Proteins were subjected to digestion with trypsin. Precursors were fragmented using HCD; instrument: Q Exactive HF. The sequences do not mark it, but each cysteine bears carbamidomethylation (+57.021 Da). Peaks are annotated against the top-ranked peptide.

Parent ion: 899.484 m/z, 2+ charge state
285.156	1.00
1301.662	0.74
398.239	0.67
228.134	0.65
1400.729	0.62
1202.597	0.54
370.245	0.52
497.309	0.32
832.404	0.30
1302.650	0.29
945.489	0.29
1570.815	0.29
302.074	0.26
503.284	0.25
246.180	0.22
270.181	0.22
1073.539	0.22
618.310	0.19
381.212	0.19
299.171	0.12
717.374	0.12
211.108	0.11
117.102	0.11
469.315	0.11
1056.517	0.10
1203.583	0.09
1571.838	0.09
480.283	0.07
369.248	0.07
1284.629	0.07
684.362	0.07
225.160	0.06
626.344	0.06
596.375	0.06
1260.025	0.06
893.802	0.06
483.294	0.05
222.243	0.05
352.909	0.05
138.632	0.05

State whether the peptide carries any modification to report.
No reportable modification.

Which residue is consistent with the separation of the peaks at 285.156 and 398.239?
They sit 113.083 apart, and that matches leucine or isoleucine (L/I) (residue mass 113.084).

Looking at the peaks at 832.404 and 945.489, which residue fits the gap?
The interval measures 113.085 and matches leucine or isoleucine (L/I), residue mass 113.084.

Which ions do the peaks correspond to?
b2-17 (211.108), b2 (228.134), y2 (246.180), internal GIV (270.181), b3 (285.156), internal QGI (299.171), internal GIVV (369.248), a4 (370.245), b4-17 (381.212), b4 (398.239), a5 (469.315), b5-17 (480.283), b5 (497.309), y5 (503.284), b6 (596.375), y6 (618.310), y7 (717.374), y8 (832.404), y9 (945.489), y10-17 (1056.517), y10 (1073.539), y11 (1202.597), y12-17 (1284.629), y12 (1301.662), y13 (1400.729), y15 (1570.815)

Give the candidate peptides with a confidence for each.
VQGIVVEQLDVDAADVK (confidence 99%)